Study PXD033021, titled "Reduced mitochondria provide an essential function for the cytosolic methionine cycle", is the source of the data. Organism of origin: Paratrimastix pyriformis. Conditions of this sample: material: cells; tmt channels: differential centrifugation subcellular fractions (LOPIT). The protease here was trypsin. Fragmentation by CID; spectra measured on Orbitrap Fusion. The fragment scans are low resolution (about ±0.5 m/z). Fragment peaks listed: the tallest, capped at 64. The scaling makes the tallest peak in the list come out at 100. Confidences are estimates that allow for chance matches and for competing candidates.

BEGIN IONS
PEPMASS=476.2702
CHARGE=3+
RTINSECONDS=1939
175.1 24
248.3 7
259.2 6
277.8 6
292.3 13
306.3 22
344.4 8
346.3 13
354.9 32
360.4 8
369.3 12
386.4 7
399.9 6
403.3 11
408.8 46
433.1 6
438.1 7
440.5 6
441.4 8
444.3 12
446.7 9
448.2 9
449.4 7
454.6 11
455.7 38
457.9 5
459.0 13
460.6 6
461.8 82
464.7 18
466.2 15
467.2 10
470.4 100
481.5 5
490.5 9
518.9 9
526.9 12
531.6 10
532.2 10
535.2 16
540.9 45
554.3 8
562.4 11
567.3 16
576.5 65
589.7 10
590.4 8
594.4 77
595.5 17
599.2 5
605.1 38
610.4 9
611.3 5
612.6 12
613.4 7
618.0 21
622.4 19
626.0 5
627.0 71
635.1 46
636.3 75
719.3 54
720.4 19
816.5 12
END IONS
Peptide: [TMT6plex]-RPAGPPSSTATR (prob. 0.99)
PTMs: a TMT 6/10/11-plex tag on the N-terminus; Explained intensity: 56%; Cleavages seen: 10 of 11; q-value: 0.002; Taxon: Paratrimastix pyriformis; Neutral mass: 1425.789 Da
Ion assignments: y1+ 175.1 | b3++ 277.8 | b4++ 306.3 | b5++ 354.9 | y7++ 360.4 | b1+ 386.4 | b6++ 403.3 | y8++ 408.8 | b7++ 446.7 | y4+ 448.2 | b2-NH3+ 466.2 | parent-H2O+++ 470.4 | b8++ 490.5 | y5+ 535.2 | b9++ 540.9 | b3+ 554.3 | b10-H2O++ 567.3 | b10++ 576.5 | b4-NH3+ 594.4 | b4-NH3+ 13C 595.5 | b11-H2O++ 618.0 | y6+ 622.4 | b11++ 627.0 | y7+ 719.3 | y7+ 13C 720.4 | y8+ 816.5